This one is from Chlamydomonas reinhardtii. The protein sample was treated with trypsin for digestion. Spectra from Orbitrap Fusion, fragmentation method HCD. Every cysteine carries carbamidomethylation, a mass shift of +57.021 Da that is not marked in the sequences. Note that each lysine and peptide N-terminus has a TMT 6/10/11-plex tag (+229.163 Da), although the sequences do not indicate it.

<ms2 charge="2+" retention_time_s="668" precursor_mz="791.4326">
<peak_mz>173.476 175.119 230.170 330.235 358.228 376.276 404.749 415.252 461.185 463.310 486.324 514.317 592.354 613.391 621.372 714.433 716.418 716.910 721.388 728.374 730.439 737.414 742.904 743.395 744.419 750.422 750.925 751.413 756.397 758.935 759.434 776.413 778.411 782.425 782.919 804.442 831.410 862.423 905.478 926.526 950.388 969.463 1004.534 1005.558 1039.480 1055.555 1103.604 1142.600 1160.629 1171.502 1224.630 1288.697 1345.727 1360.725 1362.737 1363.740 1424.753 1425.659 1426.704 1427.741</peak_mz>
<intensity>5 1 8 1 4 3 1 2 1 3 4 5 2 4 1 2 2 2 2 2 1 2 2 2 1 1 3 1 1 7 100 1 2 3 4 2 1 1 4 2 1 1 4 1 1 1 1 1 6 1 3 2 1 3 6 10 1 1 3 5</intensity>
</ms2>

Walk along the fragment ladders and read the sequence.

Neutral precursor mass: 1580.851 Da, from m/z 791.4326 at charge 2+.

In the y series, reading runs from the C-terminus and begins at water plus a proton (19.018):
y1 376.276: +357.258 = K(+229.16)
y2 463.310: +87.034 = S
y3 592.354: +129.044 = E
y4 721.388: +129.034 = E
y6 969.463: +248.075 = a mass that would fit M(+15.99) + T
y? 1224.630: +255.167 = a mass that would fit R + V
Last y ion to whole peptide (MH+): 357.23 = Q with the terminal +229.16

Series: b; read from: N-terminus; start: a proton (1.007):
b1 358.228: +357.221 = Q with the terminal +229.16
b2 415.252: +57.024 = G
b3 514.317: +99.065 = V
b4 613.391: +99.074 = V
b5 714.433: +101.042 = T

Given the precursor mass, the b ion at 714.433 and the y ion at 721.388 break bonds that are 147.04 apart: M(+15.99)

The matched peptide reads QGVVTM[Oxidation]EESK and has a calculated mass of 1580.849 Da.

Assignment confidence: 99%
Assigned peaks:
cleaved tag	230.170
a1	330.235
b1	358.228
y1	376.276
b2	415.252
y2	463.310
a3	486.324
b3	514.317
y3	592.354
b4	613.391
b5	714.433
y4	721.388
precursor-CH4SO 2+	759.434
precursor-H2O 2+	782.425
precursor-NH3 2+	782.919
y6-CH4SO	905.478
y6	969.463
b8-CH4SO	1055.555
y9-CH4SO	1160.629
y9	1224.630